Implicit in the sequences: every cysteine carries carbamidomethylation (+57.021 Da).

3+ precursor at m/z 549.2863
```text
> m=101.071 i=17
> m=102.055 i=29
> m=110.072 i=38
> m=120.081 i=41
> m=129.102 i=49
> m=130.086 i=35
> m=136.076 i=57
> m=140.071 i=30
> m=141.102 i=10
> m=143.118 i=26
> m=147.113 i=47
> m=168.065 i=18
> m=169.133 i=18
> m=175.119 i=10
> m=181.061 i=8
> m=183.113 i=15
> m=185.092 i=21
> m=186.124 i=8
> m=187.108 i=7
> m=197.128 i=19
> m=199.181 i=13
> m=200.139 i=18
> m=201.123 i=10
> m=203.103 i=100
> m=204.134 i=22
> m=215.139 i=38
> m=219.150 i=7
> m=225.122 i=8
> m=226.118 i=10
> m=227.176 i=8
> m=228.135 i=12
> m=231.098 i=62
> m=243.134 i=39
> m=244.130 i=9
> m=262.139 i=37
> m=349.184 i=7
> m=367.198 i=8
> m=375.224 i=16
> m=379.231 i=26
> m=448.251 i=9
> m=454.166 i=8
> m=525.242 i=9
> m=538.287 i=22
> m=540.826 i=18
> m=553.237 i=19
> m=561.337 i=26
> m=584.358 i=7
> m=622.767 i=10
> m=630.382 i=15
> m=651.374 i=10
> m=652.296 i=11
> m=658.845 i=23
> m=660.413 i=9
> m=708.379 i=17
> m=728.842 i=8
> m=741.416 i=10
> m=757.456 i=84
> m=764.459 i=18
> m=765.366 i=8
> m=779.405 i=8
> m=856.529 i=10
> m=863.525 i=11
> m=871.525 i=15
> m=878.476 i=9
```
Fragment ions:
mz,ion
203.103,a(2)
231.098,b(2)
136.076,imm. Y
129.102,y(1)-H2O
147.113,y(1)
110.072,imm. H
262.139,y(2)
130.086,y(1)-NH3
102.055,imm. E
658.845,y(11) 2+
538.287,y(4)
764.459,y(6)
708.379,y(12) 2+
375.224,y(3)
863.525,y(7)
651.374,y(5)
244.130,y(2)-H2O
454.166,SS(fo)NH internal
Peptide candidates:
1. TEVSS(fo)NHVLIYLDK 0.45
2. TEVS(fo)SNHVLIYLDK 0.45
Protein: Alpha-2-macroglobulin (A2M, P01023)
Position in protein: 1408-1421
Neutral mass: 1644.837 Da

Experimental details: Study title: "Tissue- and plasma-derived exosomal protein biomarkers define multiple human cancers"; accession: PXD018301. The study covers Homo sapiens and Mus musculus. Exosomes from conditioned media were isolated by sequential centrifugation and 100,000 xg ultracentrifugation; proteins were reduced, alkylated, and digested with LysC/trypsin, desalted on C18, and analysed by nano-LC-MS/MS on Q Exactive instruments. The sample: strain: 4T1 (breast cancer cell line); material: exosomes from cell culture supernatant; extract: sequential ultracentrifugation, tryptic digest. Digestion enzyme: trypsin. The spectra were recorded with HCD fragmentation.